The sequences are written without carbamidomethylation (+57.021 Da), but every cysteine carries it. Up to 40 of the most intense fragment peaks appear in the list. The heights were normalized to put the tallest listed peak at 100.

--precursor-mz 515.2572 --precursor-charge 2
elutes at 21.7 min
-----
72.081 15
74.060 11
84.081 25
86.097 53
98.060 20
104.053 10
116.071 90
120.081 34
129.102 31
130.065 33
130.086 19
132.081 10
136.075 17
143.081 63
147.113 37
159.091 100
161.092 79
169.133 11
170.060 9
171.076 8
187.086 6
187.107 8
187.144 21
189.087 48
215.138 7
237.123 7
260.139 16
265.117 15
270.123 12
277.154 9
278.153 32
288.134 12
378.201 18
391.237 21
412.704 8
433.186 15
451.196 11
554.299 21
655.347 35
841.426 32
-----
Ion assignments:
| m/z | ion |
|---|---|
| 74.060 | imm. T |
| 84.081 | imm. K-NH3 |
| 86.097 | imm. L/I |
| 104.053 | imm. M |
| 129.102 | y1-H2O |
| 130.086 | y1-NH3 |
| 136.075 | imm. Y |
| 147.113 | y1 |
| 159.091 | imm. W |
| 161.092 | a2 |
| 171.076 | b2-H2O |
| 189.087 | b2 |
| 237.123 | int TY-CO |
| 260.139 | int TW-CO |
| 265.117 | int TY |
| 270.123 | int TW-H2O |
| 277.154 | int YL |
| 278.153 | y2 |
| 288.134 | int TW |
| 378.201 | int TYL |
| 391.237 | y3 |
| 412.704 | y6-NH3++ |
| 433.186 | int WTY-H2O |
| 451.196 | int WTY |
| 554.299 | y4 |
| 655.347 | y5 |
| 841.426 | y6 |
What it could be: {"STWTYLMK": "high"}
Mods: none
Intensity explained: 68%
Bond coverage: 6 of 7
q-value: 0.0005
Source protein: Glycogen synthase (glgA, A3DC42)
Protein positions: 447-454

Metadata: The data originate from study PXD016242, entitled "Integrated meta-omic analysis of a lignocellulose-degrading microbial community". Sample details: organism: SEM1b microbial consortium (Ruminiclostridium thermocellum, Coprothermobacter proteolyticus, Methanothermobacter thermautotrophicus and others); material: cells from culture; medium: spruce cellulose medium; time: 18 h. The digestion used trypsin. Fragmentation: HCD; instrument: Q Exactive.